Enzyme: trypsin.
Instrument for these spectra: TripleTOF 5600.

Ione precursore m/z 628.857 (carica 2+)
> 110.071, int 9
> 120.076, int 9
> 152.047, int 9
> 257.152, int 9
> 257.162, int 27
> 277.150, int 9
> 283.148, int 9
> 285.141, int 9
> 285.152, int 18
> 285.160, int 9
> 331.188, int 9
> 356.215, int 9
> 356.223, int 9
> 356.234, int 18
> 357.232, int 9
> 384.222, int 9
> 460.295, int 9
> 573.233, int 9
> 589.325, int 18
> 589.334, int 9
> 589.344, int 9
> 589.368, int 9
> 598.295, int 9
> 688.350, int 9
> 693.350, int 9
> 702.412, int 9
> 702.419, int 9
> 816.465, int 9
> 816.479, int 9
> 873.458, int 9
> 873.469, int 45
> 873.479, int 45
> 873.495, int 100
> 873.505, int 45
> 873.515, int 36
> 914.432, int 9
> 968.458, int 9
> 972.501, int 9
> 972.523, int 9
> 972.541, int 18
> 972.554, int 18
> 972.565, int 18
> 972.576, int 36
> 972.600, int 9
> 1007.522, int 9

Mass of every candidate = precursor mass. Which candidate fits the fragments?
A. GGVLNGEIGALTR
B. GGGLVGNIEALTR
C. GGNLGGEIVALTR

Answer: B, GGGLVGNIEALTR.

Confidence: 99%
Interpreted peaks: 873.48 -> y8, 257.16 -> a4, 285.15 -> b4, 972.54 -> y9, 384.22 -> b5, 460.30 -> y4, 589.33 -> y5, 702.41 -> y6, 816.47 -> y7